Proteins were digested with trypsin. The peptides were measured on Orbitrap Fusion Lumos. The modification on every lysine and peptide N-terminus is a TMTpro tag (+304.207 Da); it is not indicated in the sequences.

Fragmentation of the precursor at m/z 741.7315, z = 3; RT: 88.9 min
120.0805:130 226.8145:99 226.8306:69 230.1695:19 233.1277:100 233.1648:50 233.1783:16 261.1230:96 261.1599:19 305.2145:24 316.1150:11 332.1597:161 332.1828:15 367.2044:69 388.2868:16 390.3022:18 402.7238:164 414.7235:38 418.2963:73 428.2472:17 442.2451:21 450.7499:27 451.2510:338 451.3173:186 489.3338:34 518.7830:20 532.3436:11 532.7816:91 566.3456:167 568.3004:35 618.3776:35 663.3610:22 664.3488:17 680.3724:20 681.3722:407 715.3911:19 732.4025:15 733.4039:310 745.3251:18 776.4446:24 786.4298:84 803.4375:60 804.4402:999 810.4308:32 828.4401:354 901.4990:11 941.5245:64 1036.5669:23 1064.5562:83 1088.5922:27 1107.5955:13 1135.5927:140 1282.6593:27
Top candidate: IAEDAPYAFLFN[Deamidated]DK (confidence 0.99)
Molecular formula: C92[13C]14H157N17[15N]4O30; Error: -1.3 ppm; Explained intensity: 77%; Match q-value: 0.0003; Source protein: ABC-type Dipeptide transport protein, periplasmic (dppA, Q6MQU9); Organism: Bdellovibrio bacteriovorus; Precursor neutral mass: 2222.173 Da
Interpreted peaks: 120.0805 imm. F; 233.1277 internal PY-CO; 233.1648 internal FL-CO; 261.1230 internal PY; 261.1599 internal FL; 305.2145 tag ion; 316.1150 internal AED; 332.1597 internal APY; 332.1828 y3-H2O^2; 390.3022 a1; 414.7235 y4^2; 418.2963 b1; 451.3173 y1; 489.3338 b2; 566.3456 y2; 618.3776 b3; 663.3610 y3-H2O; 664.3488 y3-NH3; 681.3722 y3; 715.3911 b4-H2O; 733.4039 b4; 776.4446 a5; 786.4298 b5-H2O; 804.4402 b5; 810.4308 y4-H2O; 828.4401 y4; 901.4990 b6; 941.5245 y5; 1036.5669 a7; 1064.5562 b7; 1088.5922 y6; 1107.5955 a8; 1135.5927 b8; 1282.6593 b9